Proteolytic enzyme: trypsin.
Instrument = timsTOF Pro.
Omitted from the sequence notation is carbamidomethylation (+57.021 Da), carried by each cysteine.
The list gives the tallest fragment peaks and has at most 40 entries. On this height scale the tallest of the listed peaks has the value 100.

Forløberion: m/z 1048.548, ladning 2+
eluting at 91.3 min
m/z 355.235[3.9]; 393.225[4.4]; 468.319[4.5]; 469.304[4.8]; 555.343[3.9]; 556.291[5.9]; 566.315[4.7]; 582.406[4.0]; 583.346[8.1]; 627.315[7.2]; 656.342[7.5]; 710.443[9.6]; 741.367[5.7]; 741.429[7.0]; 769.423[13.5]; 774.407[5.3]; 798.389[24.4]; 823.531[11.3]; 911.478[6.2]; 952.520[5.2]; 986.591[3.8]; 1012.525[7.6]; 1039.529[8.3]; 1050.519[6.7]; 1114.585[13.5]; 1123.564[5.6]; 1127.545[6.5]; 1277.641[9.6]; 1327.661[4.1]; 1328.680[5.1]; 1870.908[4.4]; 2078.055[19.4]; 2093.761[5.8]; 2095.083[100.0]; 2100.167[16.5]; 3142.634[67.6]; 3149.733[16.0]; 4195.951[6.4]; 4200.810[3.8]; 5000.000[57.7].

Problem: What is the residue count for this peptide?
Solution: The peptide is 18 residues long.

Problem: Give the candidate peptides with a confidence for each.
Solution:
#1 ILIENWSLDTIGNAYFAR	secure, 99%

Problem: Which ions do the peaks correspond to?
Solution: y3 = 393.225; b4 = 469.304; y4 = 556.291; b5-NH3 = 566.315; b5 = 583.346; y5 = 627.315; y6 = 741.367; a6 = 741.429; b6 = 769.423; y7 = 798.389; y8 = 911.478; b8-NH3 = 952.520; y9 = 1012.525; precursor-H2O^2+ = 1039.529; y10 = 1127.545; y12 = 1327.661

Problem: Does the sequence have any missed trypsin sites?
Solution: No site was missed.

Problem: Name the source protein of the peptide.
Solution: DUF218 domain-containing protein (EDS130_LOCUS616, A0A815Z2J8, Adineta ricciae), residues 81 to 98 (not unique: other genes encoding it, 5).

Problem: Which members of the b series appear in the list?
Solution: b4, b5 and b6.

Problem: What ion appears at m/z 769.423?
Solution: m/z 769.423 is identified as b6, representing the first 6 residues (ILIENW), charge 1+.